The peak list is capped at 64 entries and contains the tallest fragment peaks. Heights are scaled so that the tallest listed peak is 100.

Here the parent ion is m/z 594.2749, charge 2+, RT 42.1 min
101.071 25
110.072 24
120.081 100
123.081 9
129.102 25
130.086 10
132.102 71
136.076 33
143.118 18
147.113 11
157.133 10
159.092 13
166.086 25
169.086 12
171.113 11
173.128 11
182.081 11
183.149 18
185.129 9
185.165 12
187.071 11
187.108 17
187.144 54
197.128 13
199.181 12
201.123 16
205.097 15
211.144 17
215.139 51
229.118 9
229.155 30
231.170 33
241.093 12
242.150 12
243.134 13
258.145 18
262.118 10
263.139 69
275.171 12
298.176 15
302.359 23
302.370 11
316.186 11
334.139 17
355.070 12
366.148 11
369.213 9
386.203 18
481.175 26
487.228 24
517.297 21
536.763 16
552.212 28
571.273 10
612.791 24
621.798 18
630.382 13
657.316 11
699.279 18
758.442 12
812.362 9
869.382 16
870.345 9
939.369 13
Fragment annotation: 120.081 [immonium F], 132.102 [y(1)], 187.071 [b(2)], 231.170 [y(2)], 334.139 [b(3)], 366.148 [internal-FM[Oxidation]A], 481.175 [b(4)], 552.212 [b(5)], 699.279 [b(6)], 870.345 [b(8)], 939.369 [b(9)-H2O]
Peptide matches:
* ADFM[Oxidation]AFNGSVL (confidence 0.99)
Molecular formula: C53H78N12O17S
Precursor error: +2.0 ppm
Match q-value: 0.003
Termini: one end was not made by the enzyme
Residues the ladder does not order: A1-D2, N7-G8

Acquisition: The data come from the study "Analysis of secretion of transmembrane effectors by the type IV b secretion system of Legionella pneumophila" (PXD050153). Organism(s): Legionella pneumophila. For digestion, trypsin was used. Precursors were fragmented using HCD; instrument: Q Exactive.